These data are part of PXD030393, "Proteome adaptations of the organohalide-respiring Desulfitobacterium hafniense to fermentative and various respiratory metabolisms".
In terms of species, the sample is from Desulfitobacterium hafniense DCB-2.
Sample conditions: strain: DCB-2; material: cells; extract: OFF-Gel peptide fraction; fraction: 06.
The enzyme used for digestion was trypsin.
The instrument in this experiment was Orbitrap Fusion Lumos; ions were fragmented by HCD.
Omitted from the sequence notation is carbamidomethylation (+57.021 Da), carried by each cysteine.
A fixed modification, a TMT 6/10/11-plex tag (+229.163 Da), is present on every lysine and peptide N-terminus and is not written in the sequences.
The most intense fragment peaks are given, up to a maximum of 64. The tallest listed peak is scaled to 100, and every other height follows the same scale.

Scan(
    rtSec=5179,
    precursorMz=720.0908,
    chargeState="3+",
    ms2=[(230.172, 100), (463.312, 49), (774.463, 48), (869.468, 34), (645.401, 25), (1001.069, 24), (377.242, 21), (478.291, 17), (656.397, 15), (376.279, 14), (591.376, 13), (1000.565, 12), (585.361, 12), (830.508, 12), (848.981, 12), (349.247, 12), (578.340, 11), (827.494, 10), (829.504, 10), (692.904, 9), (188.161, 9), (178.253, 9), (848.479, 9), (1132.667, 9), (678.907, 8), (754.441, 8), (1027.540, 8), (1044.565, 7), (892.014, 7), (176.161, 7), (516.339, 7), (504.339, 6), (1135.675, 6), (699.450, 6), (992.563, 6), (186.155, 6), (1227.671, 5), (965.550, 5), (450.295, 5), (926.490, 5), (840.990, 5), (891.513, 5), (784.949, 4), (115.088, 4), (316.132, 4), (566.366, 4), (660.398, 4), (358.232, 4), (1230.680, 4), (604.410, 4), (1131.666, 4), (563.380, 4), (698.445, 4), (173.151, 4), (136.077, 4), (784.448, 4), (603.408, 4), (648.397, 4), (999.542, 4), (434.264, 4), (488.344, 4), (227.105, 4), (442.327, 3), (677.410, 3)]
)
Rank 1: FTLYDGTKPVDSK
Est. probability: 0.99
Other candidates: none
Calculated mass: 2157.2290 Da; Mass error: +10.0 ppm; Bond coverage: 12 of 12; Taxon: Desulfitobacterium hafniense; Measured neutral mass: 2157.251 Da; Cleavage: one end was not made by the enzyme; Order not shown by the fragments: none
Assignments: 376.279 y_1 +K, 463.312 y_2 +S, 578.340 y_3 +D, 677.410 y_4 +V, 774.463 y_5 +P, 566.366 y_6++ +K, 645.401 y_8++ +GT, 784.448 y_10++ +YD, 840.990 y_11++ +L, 891.513 y_12++ +T, 377.242 b_1 +F, 478.291 b_2 +T, 591.376 b_3 +L, 754.441 b_4 +Y, 869.468 b_5 +D, 926.490 b_6 +G, 1027.540 b_7 +T, 692.904 b_8++ +K, 848.479 b_11++ +PVD, 349.247 a_1, 450.295 a_2, 563.380 a_3, 999.542 a_7, 516.339 internal GTK, 136.077 imm(Y), 230.172 tag ion, 784.949 y_10++ M+1, 848.981 b_11++ M+1, 892.014 y_12++ M+1